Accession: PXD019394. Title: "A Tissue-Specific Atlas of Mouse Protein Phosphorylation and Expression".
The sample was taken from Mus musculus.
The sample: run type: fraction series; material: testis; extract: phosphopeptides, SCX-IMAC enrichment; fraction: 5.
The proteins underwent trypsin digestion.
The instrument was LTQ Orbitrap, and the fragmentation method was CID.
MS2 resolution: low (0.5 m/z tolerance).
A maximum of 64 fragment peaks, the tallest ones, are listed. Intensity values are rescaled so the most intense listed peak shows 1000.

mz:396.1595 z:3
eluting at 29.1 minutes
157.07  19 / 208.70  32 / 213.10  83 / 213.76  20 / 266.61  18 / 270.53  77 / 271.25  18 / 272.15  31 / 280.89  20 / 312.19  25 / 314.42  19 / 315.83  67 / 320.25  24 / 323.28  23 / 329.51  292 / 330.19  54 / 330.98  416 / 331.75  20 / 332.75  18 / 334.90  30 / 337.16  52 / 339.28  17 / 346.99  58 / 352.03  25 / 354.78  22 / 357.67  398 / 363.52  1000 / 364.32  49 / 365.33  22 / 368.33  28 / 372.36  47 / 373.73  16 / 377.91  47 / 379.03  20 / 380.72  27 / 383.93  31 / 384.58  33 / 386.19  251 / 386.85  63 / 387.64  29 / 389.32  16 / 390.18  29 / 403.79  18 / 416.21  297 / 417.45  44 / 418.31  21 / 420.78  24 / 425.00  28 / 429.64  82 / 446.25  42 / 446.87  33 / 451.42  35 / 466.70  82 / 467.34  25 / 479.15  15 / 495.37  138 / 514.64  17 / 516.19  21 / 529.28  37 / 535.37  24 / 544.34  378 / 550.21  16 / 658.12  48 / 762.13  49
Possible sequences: {"VGGS(ph)S(ph)VDLHR": "99%"}
Mods: phosphorylation on S4 and phosphorylation on S5
Elemental formula: C42H73N15O21P2
Precursor error: -1.2 ppm
Share of listed intensity explained: 37%
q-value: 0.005
Assigned peaks: 213.10: y_3++, 312.19: y_2+, 320.25: y_5++, 354.78: y_6-H3PO4++, 363.52: precursor-H3PO4+++, 429.64: b_8-H2O++ or b_8-NH3++, 466.70: y_8-H3PO4++, 495.37: y_9-H3PO4++, 544.34: y_9++, 762.13: b_7+